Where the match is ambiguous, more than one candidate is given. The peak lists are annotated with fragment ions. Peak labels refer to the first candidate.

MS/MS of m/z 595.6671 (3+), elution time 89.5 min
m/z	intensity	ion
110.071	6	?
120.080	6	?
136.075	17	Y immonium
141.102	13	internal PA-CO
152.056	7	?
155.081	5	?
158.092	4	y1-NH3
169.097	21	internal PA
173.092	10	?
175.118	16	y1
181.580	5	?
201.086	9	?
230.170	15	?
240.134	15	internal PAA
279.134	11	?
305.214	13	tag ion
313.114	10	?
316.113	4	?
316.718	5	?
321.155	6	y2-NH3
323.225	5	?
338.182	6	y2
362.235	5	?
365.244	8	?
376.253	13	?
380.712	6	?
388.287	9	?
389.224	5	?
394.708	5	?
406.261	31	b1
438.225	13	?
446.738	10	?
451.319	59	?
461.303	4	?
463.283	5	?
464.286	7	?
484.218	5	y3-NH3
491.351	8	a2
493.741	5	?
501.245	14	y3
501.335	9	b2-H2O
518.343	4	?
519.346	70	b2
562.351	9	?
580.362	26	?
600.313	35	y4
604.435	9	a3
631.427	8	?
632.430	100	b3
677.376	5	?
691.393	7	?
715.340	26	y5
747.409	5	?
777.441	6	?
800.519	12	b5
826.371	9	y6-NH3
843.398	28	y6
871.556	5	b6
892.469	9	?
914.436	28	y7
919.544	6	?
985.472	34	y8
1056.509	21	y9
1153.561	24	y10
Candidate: (tmtpro)-TILPAAAQDVYYR [99%]
PTMs: a TMTpro tag on the N-terminus
Chemical formula: C76[13C]7H130N18[15N]2O23
Precursor mass error: +0.1 ppm
Matched intensity: 63%
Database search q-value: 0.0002
Measured neutral mass: 1783.979 Da
Stretches of unproven order: none

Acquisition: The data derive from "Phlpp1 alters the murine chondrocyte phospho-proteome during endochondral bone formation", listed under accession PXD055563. Material from Mus musculus was analysed. Conditions of this sample: material: chondrocytes; extract: phosphopeptide enriched (Fe-NTA); fraction: 08. Proteins were cut into peptides with trypsin. Acquisition instrument: Orbitrap Fusion Lumos.